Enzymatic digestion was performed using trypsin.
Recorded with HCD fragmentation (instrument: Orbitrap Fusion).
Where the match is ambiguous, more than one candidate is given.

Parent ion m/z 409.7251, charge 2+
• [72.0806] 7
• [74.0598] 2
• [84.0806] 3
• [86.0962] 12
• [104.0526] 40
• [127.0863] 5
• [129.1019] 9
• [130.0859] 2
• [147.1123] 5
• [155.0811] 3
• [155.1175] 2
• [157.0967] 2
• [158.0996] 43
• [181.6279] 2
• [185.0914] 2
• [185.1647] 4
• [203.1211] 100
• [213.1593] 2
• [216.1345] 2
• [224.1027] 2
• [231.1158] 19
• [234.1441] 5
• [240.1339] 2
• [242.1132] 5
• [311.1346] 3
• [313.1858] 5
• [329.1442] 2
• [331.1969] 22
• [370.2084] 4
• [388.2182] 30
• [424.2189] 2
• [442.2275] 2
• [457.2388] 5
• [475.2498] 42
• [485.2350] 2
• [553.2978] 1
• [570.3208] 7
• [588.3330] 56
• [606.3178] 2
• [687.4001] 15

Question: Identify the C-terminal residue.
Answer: Lysine (K).

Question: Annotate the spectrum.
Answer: 147.1123 y1, 234.1441 y2, 331.1969 y3, 388.2182 y4, 475.2498 y5, 588.3330 y6, 687.4001 y7, 231.1158 b2, 129.1019 y1-H2O, 130.0859 y1-NH3, 216.1345 y2-H2O, 313.1858 y3-H2O, 370.2084 y4-H2O, 457.2388 y5-H2O, 570.3208 y6-H2O, 203.1211 a2, 127.0863 int(GP-CO), 155.0811 int(GP), 157.0967 int(PS-CO), 185.0914 int(PS), 185.1647 int(VL-CO), 213.1593 int(VL), 224.1027 int(SGP-H2O), 242.1132 int(SGP), 329.1442 int(SGPS), 72.0806 Imm-V, 84.0806 Imm-K-NH3, 86.0962 Imm-L/I, 104.0526 Imm-M

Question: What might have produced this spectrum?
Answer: MVLSGPSK
Certainty: 0.99

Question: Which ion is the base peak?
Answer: mz=203.1211; ion=a2; description=the first 2 residues (MV), charge 1+, minus CO

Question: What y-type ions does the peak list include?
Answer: y1, y2, y3, y4, y5, y6 and y7.